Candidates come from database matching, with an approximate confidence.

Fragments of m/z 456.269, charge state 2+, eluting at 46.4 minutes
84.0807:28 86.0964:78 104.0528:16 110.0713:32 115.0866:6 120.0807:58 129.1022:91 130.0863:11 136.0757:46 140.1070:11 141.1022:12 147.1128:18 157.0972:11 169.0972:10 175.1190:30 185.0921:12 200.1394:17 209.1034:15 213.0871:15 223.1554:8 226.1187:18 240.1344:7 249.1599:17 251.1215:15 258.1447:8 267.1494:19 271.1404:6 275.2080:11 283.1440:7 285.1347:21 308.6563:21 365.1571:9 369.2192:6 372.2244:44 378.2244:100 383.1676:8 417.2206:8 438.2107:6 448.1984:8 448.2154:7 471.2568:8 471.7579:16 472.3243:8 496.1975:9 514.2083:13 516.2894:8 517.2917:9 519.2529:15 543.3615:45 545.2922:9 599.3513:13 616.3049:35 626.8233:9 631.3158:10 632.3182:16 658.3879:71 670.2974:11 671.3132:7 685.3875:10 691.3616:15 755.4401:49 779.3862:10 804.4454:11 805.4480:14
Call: GVPDAK[Propionyl]IR
Est. probability: 90%
Elemental formula: C40H70N12O12
Monoisotopic mass: 910.5236 Da
Intensity explained: 37%
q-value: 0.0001
Neutral mass: 910.523 Da
Peaks accounted for:
m/z 86.0964: imm(L/I)
m/z 129.1022: a2
m/z 157.0972: b2
m/z 175.1190: y1
m/z 378.2244: y6++
m/z 472.3243: y3
m/z 543.3615: y4
m/z 658.3879: y5
m/z 755.4401: y6

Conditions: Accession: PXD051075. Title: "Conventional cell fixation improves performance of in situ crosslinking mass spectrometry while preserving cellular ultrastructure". Organisms in this study: Escherichia coli and Homo sapiens. Sample conditions: strain: A549; material: cells; treatment: 4% formaldehyde fixation; dose: 1 mM labeling reagent; time: 30 min labeling; medium: Ham's F-12K with 10% FBS. The protein sample was treated with trypsin for digestion. The fragmentation method was HCD, and the measurements were made on Orbitrap Eclipse.